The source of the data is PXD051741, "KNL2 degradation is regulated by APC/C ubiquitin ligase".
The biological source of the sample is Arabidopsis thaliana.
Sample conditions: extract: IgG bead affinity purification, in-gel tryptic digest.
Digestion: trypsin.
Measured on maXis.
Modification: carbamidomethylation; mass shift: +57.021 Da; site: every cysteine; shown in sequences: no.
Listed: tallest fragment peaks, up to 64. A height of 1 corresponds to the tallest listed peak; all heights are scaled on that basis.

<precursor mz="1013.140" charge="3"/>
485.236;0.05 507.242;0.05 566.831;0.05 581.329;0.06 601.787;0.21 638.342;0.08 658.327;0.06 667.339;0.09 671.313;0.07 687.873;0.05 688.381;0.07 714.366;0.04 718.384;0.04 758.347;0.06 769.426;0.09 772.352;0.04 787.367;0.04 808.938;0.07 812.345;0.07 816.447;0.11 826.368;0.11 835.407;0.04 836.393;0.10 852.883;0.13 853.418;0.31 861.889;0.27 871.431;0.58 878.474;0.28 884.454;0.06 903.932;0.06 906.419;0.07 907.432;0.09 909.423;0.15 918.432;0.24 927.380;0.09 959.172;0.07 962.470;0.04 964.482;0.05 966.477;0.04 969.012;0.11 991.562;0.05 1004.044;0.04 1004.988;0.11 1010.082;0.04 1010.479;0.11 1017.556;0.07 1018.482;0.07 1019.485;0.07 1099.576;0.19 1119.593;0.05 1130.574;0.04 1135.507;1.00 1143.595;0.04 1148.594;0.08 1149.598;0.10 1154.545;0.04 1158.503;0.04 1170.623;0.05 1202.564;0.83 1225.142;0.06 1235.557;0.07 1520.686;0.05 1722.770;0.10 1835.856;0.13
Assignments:
  601.787 y12++
  658.327 y13++
  826.368 b14++
  852.883 b15-H2O++
  861.889 b15++
  909.423 b16-H2O++
  918.432 b16++
  1010.479 b18++
  1018.482 y10
  1019.485 y10 iso1
  1202.564 y12
  1520.686 b13
  1722.770 b15
  1835.856 b16
ID: TVDDGIHELFTEYMALPSPQNTTSEGGK (tentative)
Measured neutral mass: 3036.398 Da